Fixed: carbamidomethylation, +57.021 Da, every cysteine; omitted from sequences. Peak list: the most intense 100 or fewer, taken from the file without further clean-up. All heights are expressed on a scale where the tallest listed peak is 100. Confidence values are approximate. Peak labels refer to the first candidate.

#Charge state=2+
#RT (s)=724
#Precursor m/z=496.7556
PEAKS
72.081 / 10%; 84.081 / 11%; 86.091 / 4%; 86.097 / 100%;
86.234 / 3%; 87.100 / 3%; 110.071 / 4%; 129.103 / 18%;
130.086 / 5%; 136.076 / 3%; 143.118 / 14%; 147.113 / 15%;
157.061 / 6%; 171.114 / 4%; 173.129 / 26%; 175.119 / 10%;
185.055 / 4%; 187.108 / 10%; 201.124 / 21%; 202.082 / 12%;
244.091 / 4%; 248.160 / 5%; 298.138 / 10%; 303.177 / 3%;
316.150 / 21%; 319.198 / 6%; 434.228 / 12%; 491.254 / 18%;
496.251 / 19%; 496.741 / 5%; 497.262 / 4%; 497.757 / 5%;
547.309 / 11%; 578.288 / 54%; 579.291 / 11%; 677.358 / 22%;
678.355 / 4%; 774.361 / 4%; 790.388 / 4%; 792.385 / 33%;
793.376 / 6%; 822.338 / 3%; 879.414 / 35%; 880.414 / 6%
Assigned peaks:
175.119 → y1
434.228 → y4
491.254 → y5
578.288 → y6
677.358 → y7
792.385 → y8
879.414 → y9
201.124 → b2
316.150 → b3
774.361 → y8-H2O
298.138 → b3-H2O
173.129 → a2
187.108 → internal VS
72.081 → immonium V
86.097 → immonium L/I
87.100 → immonium L/I M+1
579.291 → y6 M+1
880.414 → y9 M+1
Rank 1: ISDVSGSATR (0.99)
Mods: none
Chemical formula: C39H69N13O17
Precursor mass error: +3.2 ppm
Matched intensity: 69%
Cleavages seen: 7 of 9
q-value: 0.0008
Protein: Uncharacterized protein (FRAAL6767, Q0RAZ8)
Protein positions: 65-74
Species: Frankia alni
Precursor neutral mass: 991.497 Da
Order taken from the database: S7-T9

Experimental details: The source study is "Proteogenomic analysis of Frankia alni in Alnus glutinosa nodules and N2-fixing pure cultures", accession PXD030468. The sample derives from Frankia alni. Experimental condition: strain: ACN14a. Proteolytic enzyme: trypsin. Spectra from Q Exactive HF.